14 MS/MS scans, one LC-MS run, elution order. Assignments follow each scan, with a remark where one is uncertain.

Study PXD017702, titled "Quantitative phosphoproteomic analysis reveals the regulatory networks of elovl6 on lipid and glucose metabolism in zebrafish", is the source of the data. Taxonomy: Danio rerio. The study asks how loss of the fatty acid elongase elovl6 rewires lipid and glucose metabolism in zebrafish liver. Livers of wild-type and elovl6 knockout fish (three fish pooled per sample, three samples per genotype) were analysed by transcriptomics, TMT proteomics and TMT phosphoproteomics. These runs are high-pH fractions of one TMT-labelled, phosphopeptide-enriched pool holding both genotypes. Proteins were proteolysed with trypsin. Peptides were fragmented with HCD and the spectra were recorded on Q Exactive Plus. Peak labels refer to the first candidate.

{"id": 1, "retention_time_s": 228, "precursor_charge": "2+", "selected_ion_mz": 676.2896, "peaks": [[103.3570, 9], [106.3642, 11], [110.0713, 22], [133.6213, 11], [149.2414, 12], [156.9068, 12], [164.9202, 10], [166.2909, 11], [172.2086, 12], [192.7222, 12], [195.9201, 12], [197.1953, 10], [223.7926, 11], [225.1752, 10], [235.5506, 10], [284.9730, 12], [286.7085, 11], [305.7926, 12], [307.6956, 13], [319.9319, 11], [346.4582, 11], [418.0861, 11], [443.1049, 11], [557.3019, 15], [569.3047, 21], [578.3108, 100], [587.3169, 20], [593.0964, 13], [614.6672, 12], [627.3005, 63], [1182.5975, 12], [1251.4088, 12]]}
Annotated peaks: no assignments
Proposed peptides: none found

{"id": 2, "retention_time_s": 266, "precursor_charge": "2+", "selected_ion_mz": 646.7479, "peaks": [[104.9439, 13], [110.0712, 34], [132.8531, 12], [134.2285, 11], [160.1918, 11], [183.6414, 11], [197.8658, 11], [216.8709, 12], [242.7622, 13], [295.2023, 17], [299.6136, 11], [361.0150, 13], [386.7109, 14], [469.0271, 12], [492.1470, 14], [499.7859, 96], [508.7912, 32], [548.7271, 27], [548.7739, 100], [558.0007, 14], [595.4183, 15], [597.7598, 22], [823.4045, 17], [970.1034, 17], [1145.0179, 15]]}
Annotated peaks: no assignments
Proposed peptides: unidentified

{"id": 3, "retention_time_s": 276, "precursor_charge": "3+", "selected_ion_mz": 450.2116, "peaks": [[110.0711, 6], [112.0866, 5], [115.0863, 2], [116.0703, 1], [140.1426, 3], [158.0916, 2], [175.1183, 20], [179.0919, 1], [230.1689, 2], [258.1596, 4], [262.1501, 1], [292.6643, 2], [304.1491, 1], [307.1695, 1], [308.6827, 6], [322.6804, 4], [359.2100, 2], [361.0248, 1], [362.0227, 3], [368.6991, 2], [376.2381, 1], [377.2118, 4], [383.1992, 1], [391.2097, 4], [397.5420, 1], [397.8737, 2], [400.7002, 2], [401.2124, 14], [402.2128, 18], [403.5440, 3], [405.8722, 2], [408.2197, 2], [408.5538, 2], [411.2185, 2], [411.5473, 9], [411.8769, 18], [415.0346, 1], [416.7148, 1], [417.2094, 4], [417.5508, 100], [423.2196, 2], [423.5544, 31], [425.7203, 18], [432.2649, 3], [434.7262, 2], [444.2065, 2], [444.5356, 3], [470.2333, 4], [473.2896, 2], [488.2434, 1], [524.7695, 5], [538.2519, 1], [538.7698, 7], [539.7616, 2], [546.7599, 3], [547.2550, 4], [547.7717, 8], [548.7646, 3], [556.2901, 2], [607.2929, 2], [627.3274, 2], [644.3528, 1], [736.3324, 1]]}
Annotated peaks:
* 175.12 = y1 +R
* 401.21 = y3 +PE
* 359.21 = b1 +[+229.1629]-E
* 258.16 = b2++ +R
* 644.35 = b3 +E
* 322.68 = b3++
* 391.21 = b4++ +H
* 158.09 = y1-NH3
* 383.20 = y3-H2O
* 470.23 = y4-H3PO4
* 607.29 = y5-H3PO4
* 304.15 = y5-H3PO4++
* 736.33 = y6-H3PO4
* 627.33 = b3-NH3
* 425.72 = b5-H3PO4++
* 538.77 = b7-H3PO4++
* 417.55 = parent-H3PO4+++
* 444.21 = parent-H2O+++
* 444.54 = parent-NH3+++
* 110.07 = H immonium
* 112.09 = R-NH3 immonium
* 230.17 = tag ion
Proposed peptides:
- [+229.1629]-EREHS[+79.9663]PER - 80%

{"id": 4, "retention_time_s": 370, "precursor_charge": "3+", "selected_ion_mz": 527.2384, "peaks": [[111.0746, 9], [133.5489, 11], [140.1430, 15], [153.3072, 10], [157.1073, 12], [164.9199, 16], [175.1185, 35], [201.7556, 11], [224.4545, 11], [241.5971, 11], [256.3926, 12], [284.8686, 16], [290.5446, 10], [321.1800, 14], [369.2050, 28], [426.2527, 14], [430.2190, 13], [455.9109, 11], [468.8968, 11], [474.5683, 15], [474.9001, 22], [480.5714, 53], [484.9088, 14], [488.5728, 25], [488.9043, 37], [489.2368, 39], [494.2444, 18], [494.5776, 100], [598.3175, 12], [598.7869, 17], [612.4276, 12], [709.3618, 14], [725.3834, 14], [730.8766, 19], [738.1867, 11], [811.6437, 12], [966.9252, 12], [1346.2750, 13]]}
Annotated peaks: no assignments
Proposed peptides: no peptide assigned

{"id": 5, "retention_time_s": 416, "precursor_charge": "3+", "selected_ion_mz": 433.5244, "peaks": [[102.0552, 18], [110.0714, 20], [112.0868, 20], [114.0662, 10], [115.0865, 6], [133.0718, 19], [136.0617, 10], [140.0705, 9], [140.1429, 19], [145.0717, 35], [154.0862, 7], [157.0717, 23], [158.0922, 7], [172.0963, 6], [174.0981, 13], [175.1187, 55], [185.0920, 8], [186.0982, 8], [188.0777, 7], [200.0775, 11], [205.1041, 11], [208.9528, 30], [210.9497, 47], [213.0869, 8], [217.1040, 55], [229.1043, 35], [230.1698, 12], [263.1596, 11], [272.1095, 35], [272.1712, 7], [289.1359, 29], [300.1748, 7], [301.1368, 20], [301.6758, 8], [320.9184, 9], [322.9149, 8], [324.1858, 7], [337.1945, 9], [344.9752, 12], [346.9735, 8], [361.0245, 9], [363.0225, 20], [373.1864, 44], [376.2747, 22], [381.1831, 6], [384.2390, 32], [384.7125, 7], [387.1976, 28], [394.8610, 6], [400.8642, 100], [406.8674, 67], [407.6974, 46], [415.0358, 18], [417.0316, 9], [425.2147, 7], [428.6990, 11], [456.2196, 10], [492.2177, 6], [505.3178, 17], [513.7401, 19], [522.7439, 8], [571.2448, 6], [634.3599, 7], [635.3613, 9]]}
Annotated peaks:
* 175.12 = y1 +R
* 387.20 = y3 +PD
* 373.19 = b4++
* 158.09 = y1-NH3
* 456.22 = y4-H3PO4
* 571.24 = y5-H3PO4
* 428.70 = y7-H3PO4++
* 407.70 = b5-H3PO4++
* 513.74 = b7-H3PO4++
* 400.86 = parent-H3PO4+++
* 102.06 = E immonium
* 112.09 = R-NH3 immonium
* 230.17 = tag ion
Proposed peptides:
- [+229.1629]-DREDS[+79.9663]PDR - 90%
Error: +0.9 ppm | Stretches of unproven order: D1-D4, P6-D7

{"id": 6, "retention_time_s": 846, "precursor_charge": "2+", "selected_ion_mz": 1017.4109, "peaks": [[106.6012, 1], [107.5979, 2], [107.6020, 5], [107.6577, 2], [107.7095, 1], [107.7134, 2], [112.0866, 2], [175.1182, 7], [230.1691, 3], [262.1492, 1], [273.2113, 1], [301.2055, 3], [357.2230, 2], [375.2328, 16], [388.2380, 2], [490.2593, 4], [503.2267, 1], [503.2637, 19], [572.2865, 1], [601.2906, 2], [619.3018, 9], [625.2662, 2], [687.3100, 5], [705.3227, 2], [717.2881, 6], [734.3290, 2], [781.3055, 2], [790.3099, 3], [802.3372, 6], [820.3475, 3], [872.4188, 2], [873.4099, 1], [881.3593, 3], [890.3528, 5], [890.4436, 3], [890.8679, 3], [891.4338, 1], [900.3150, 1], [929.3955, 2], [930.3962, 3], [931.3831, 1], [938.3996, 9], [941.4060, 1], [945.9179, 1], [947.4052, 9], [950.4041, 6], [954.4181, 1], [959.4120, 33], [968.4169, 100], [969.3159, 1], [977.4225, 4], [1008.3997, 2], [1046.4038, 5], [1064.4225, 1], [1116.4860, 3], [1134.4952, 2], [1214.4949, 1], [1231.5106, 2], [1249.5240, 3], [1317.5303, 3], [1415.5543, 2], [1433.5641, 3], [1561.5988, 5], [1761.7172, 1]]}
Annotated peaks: no assignments
Proposed peptides: none found

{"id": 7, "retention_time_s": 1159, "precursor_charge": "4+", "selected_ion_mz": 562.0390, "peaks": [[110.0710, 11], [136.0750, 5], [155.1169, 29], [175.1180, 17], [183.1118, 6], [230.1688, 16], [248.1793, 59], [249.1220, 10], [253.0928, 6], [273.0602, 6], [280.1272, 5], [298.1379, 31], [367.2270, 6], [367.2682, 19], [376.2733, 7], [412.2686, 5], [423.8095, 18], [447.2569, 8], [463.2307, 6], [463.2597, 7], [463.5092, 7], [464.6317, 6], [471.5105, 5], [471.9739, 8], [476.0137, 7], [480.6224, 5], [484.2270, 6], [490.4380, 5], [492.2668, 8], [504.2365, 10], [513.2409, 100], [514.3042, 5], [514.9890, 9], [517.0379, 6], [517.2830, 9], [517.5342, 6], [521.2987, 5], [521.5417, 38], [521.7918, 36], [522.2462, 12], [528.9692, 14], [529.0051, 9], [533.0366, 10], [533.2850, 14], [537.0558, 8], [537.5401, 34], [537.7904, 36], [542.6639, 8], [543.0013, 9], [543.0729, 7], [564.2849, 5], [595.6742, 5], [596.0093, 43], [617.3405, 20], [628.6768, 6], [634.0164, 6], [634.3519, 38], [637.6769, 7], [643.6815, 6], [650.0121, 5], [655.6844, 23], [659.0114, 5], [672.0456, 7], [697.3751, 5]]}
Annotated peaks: no assignments
Proposed peptides: unidentified

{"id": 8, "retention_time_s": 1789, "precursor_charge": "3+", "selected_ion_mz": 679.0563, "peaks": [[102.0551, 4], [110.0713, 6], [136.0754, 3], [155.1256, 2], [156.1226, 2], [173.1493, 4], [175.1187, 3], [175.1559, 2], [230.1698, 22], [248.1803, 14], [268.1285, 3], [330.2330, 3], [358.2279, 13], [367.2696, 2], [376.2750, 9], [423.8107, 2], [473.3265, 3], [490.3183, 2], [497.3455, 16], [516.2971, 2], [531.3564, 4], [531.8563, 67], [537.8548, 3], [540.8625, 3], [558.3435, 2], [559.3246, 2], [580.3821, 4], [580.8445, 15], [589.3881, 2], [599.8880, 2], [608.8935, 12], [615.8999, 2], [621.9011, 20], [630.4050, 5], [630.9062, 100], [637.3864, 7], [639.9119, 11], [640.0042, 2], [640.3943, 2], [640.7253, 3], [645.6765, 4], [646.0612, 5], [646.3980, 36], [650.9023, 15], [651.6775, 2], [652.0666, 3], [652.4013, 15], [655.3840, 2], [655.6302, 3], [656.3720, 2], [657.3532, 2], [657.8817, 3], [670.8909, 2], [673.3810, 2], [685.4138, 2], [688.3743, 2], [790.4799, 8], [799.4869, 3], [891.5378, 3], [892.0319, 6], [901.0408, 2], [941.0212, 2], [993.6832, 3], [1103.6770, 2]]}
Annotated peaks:
* 376.28 = y1 +K[+229.1629]
* 490.32 = y2 +N
* 537.85 = y5++ +K[+229.1629]NI
* 650.90 = y7++ +PE
* 358.23 = b1 +[+229.1629]-Q
* 685.41 = y8-H3PO4++
* 790.48 = y10-H3PO4++
* 637.39 = b4-H3PO4
* 330.23 = a1
* 646.40 = parent-H3PO4+++
* 673.38 = parent-NH3+++
* 102.06 = E immonium
* 230.17 = tag ion
Proposed peptides:
- [+229.1629]-QPLS[+79.9663]PEK[+229.1629]NINK[+229.1629] - 85%
Error: -0.6 ppm | Stretches of unproven order: P2-S4, P5-E6, K7-I9

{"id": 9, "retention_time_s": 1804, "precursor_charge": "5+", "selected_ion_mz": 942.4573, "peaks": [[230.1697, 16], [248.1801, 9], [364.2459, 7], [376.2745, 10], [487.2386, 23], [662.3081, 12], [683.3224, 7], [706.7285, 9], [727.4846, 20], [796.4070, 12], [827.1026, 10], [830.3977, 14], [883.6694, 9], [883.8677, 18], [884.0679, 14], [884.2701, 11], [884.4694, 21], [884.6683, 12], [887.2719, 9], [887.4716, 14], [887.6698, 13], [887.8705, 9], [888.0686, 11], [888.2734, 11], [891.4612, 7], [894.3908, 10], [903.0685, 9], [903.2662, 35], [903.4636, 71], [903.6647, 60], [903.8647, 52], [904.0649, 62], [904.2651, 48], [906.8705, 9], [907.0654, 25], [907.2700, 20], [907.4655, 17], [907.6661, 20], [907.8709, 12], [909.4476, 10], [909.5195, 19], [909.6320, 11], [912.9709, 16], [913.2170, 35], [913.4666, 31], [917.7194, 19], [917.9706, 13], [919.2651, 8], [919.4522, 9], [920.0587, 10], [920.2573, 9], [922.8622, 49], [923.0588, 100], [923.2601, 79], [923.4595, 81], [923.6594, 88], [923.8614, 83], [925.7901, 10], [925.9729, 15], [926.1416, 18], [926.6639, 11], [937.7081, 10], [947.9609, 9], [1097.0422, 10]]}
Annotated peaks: no assignments
Proposed peptides: not identified

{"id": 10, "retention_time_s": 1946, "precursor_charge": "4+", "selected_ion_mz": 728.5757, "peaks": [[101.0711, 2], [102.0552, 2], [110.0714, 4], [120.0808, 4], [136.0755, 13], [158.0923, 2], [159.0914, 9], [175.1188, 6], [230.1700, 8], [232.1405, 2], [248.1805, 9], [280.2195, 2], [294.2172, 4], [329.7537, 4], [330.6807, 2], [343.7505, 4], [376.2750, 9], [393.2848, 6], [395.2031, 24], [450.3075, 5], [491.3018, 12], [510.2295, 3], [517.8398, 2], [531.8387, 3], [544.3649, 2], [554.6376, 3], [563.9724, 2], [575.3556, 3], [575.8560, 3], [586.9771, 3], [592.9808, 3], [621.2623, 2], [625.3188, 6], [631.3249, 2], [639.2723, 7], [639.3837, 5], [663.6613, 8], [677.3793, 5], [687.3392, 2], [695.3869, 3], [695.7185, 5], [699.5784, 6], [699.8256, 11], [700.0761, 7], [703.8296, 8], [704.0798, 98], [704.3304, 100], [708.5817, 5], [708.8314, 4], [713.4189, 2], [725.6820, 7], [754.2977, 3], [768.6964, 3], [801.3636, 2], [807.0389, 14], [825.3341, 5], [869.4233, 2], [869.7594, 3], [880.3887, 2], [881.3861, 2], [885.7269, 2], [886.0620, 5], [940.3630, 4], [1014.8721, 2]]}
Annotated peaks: no assignments
Proposed peptides: no peptide assigned

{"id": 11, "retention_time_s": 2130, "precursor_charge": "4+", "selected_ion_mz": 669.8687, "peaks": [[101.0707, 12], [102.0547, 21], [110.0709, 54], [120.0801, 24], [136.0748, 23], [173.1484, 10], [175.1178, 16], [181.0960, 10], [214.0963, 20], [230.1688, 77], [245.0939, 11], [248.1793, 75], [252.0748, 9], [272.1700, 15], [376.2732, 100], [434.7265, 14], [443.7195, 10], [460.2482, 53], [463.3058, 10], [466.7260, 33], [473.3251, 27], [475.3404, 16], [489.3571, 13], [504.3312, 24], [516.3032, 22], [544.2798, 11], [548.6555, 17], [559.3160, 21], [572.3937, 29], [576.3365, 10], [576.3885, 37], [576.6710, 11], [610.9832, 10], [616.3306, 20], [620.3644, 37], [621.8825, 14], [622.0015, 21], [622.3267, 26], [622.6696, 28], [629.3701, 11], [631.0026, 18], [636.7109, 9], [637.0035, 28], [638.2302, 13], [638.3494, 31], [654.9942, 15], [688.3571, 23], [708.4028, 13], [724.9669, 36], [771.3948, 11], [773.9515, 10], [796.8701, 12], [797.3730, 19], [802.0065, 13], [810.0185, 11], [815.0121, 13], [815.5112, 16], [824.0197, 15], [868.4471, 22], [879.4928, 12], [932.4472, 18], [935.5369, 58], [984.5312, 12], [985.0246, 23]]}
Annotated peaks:
* 175.12 = y1 +R
* 460.25 = y4 +PTS
* 559.32 = y5 +V
* 688.36 = y6 +E
* 932.45 = y8 +PM[+15.9949]
* 466.73 = y8++
* 773.95 = b9++
* 516.30 = b9+++
* 548.66 = b10+++ +P
* 771.39 = y7-CH4SO
* 868.45 = y8-CH4SO
* 434.73 = y8-CH4SO++
* 724.97 = b9-H3PO4++
* 824.02 = b11-H3PO4++
* 102.05 = E immonium
* 230.17 = tag ion
Proposed peptides:
- [+229.1629]-S[+79.9663]LK[+229.1629]RPALLEPTPM[+15.9949]EVPTSR - 70%

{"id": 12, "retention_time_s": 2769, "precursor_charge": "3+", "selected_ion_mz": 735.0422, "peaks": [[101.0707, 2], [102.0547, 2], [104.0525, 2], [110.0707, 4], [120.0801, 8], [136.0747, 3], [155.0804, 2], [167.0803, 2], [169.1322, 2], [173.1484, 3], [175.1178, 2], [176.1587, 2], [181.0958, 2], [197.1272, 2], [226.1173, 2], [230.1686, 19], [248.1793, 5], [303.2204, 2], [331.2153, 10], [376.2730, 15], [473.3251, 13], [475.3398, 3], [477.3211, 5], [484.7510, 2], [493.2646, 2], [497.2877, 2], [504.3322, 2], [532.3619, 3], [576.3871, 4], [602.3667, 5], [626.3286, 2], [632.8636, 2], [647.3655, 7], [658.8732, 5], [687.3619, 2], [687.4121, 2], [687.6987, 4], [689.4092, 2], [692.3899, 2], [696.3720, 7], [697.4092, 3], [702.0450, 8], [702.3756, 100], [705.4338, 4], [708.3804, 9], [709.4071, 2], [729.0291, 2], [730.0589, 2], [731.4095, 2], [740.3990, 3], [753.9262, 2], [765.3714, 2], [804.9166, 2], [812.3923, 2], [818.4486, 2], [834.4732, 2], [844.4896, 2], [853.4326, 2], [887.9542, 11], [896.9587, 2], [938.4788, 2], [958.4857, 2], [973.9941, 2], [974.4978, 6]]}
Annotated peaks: no assignments
Proposed peptides: not identified

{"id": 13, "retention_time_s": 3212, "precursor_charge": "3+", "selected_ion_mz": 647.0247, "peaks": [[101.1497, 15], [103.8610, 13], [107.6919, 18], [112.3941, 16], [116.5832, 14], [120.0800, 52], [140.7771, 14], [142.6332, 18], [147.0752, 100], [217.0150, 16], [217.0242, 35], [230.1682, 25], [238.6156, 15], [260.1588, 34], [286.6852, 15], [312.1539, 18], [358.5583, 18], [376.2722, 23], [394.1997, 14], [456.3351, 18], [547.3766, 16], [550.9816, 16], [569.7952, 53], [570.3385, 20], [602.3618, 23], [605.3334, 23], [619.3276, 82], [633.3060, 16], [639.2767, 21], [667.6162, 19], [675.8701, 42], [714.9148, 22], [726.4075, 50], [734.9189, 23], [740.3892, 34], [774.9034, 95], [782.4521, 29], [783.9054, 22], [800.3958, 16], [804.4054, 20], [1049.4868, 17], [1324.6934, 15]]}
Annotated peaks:
* 147.08 = y1 +Q
* 260.16 = y2 +L
* 569.80 = b6++
* 619.33 = b7++ +V
* 675.87 = b8++ +I
* 740.39 = b9++ +E
* 783.91 = b10++ +S
* 570.34 = b7-H3PO4++
* 734.92 = b10-H3PO4++
* 774.90 = b10-H2O++
* 230.17 = tag ion
Proposed peptides:
- [+229.1629]-SS[+79.9663]K[+229.1629]PEAVIESLLQ - 50%
- [+229.1629]-S[+79.9663]SK[+229.1629]PEAVIESLLQ - 25%
Localization is not certain.

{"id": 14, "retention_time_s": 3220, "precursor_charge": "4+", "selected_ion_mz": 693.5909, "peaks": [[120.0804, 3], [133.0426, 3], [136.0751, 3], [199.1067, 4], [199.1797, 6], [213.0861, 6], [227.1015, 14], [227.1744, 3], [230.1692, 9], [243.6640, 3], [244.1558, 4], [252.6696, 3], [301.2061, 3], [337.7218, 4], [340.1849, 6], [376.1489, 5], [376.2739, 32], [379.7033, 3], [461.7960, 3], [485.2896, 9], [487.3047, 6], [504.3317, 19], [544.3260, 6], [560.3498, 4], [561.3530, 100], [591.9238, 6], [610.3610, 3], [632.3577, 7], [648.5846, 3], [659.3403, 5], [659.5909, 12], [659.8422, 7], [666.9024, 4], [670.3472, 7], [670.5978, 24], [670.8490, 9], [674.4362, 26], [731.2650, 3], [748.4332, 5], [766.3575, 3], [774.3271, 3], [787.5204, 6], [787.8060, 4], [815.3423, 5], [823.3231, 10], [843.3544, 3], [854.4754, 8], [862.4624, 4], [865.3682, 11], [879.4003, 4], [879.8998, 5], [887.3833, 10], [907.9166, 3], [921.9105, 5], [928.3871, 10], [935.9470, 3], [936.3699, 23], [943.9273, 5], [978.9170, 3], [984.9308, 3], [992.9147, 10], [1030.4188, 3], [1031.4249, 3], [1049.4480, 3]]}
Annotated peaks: no assignments
Proposed peptides: unidentified